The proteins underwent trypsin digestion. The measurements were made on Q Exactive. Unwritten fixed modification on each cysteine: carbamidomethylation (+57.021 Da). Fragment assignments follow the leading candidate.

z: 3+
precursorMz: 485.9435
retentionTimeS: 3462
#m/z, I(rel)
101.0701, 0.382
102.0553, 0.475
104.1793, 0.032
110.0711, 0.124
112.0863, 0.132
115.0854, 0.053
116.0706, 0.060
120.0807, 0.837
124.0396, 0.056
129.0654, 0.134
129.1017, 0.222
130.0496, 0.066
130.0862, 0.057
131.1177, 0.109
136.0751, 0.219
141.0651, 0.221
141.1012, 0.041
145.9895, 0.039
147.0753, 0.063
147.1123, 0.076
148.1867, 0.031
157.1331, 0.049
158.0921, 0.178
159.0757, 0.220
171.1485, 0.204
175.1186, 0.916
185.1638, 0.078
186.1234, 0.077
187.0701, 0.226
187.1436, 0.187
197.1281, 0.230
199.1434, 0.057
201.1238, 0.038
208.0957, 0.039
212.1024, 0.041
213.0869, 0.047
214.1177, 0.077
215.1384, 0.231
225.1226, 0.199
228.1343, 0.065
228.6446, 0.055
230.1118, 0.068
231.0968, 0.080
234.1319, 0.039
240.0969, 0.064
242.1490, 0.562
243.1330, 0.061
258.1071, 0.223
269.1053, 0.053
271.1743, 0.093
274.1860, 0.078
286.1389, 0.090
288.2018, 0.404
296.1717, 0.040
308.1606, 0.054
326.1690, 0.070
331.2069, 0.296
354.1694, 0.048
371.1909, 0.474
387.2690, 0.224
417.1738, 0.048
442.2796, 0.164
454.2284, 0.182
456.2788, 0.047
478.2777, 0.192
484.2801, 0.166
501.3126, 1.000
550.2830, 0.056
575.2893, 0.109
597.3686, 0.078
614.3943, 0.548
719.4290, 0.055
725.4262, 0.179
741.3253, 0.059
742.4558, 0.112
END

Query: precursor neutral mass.
M = (m/z − 1.00728) × 3 = 1454.809 Da.

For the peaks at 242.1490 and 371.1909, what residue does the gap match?
Spacing 129.0419 -> glutamate (E), residue mass 129.0426.

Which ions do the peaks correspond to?
175.1186 is y1 +R | 288.2018 is y2 +L | 387.2690 is y3 +V | 501.3126 is y4 +N | 614.3943 is y5 +L | 742.4558 is y6 +Q | 242.1490 is b2 +LQ | 371.1909 is b3 +E | 484.2801 is b4 +I | 158.0921 is y1-NH3 | 271.1743 is y2-NH3 | 597.3686 is y5-NH3 | 725.4262 is y6-NH3 | 225.1226 is b2-NH3 | 354.1694 is b3-NH3 | 456.2788 is a4 | 186.1234 is internal NV-CO | 187.1436 is internal IT-CO | 197.1281 is internal IT-H2O | 213.0869 is internal TE-H2O | 214.1177 is internal NV | 215.1384 is internal IT | 228.1343 is internal LN | 230.1118 is internal QE-CO | 231.0968 is internal TE | 240.0969 is internal QE-H2O | 243.1330 is internal EI | 258.1071 is internal QE | 101.0701 is Q immonium | 102.0553 is E immonium | 112.0863 is R-NH3 immonium

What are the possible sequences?
LQEITEQLNVLR (confidence 99%)

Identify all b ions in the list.
b2, b3 and b4.

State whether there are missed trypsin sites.
Missed cleavages: none.